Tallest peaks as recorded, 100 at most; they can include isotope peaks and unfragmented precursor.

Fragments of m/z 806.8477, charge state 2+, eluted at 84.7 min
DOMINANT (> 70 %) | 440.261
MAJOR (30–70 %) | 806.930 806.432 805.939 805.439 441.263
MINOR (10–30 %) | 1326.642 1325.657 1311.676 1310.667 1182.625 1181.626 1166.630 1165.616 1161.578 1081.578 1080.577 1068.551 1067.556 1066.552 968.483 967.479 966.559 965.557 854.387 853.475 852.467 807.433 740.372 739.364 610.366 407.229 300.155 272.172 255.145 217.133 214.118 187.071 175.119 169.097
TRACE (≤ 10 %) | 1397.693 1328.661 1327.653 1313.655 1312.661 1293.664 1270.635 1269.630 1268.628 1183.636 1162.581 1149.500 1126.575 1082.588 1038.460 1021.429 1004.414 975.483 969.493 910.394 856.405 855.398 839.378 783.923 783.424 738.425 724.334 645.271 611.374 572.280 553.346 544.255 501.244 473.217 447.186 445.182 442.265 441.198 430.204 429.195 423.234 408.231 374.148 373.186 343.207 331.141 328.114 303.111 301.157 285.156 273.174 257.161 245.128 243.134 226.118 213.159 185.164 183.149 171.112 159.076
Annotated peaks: y3+ 407.23, y3+ isotope 408.23, b4+ 447.19, y6+ 724.33, y8+ 910.39, y9-NH3+ 1021.43, y9+ 1038.46, y10-NH3+ 1149.50
What it could be:
* SDPFQQADMADPYK, 90%
Elemental formula: C70H101N17O25S | Explained intensity: 5% | Bonds covered: 5 of 13 | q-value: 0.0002 | Protein: PLA2c domain-containing protein (SPOA0337, Q5LKP4) | Position in protein: 324-337 | Organism: Ruegeria pomeroyi
Apparently also in the isolation window: DAIETDLNQGIPAPR, 2+, precursor 805.41. Ions: y1+ 175.12, b2+ 187.07, y2+ 272.17, b3+ 300.16, y3+ 343.21, b4+ 429.20, y4+ 440.26, y5+ 553.35, y6+ 610.37, b6+ 645.27, y7+ 738.43, y8+ 852.47, y9+ 965.56, y10+ 1080.58, y11+ 1181.63, y12+ 1310.67

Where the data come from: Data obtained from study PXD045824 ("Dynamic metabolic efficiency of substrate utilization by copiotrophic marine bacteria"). Species listed for the study: Alteromonas macleodii and Ruegeria pomeroyi DSS-3. Experimental condition: strain: DSS-3; material: cells; medium: acetate. Proteins were cut into peptides with trypsin. Mass spectrometer: Orbitrap Fusion.